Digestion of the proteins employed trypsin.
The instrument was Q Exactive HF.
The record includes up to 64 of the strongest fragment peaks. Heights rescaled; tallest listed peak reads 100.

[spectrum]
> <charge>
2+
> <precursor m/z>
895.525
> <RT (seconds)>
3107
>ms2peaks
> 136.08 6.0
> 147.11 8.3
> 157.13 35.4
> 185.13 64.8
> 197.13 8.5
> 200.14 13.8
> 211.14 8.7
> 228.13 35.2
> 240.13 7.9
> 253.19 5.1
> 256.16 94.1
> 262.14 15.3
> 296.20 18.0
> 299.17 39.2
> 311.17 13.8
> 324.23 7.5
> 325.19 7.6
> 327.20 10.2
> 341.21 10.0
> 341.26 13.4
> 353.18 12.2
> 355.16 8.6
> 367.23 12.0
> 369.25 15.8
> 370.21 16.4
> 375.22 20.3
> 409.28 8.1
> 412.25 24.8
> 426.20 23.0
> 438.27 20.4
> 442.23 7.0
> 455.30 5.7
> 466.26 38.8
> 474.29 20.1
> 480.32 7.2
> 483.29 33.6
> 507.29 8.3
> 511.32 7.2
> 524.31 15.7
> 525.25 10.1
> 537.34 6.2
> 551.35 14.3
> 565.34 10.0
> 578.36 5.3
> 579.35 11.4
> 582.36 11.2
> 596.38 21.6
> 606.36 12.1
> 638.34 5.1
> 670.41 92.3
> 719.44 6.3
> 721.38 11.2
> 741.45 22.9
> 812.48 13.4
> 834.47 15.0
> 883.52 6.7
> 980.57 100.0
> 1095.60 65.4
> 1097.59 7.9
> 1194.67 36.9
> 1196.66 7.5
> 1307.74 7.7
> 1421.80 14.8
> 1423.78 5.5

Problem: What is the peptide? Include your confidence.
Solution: ALAINLVDPAAAPVVIDK
Estimated confidence: 0.99

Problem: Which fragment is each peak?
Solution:
- 147.11: y1
- 157.13: a2
- 185.13: b2
- 197.13: PV internal
- 200.14: IN-CO internal
- 228.13: IN internal
- 240.13: PAA internal
- 256.16: b3
- 262.14: y2
- 296.20: PVV internal
- 299.17: AIN internal
- 311.17: PAAA internal
- 327.20: NLV internal
- 341.21: INL internal
- 341.26: a4
- 355.16: DPAA internal
- 367.23: APVV internal
- 369.25: b4
- 375.22: y3
- 409.28: PVVI internal
- 412.25: LAIN internal
- 442.23: NLVD internal
- 455.30: a5
- 466.26: b5-NH3
- 474.29: y4
- 483.29: b5
- 507.29: PAAAPV internal
- 524.31: PVVID internal
- 578.36: b6-H2O
- 579.35: b6-NH3
- 596.38: b6
- 670.41: y6
- 741.45: y7
- 812.48: y8
- 883.52: y9
- 980.57: y10
- 1095.60: y11
- 1194.67: y12
- 1307.74: y13
- 1421.80: y14

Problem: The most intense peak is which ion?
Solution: m/z 980.57: y10, the last 10 residues (PAAAPVVIDK), charge 1+.

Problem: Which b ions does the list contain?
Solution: b2, b3, b4, b5 and b6.

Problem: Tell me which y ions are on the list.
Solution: y1, y2, y3, y4, y6, y7, y8, y9, y10, y11, y12, y13 and y14.

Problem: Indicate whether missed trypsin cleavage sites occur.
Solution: No missed sites.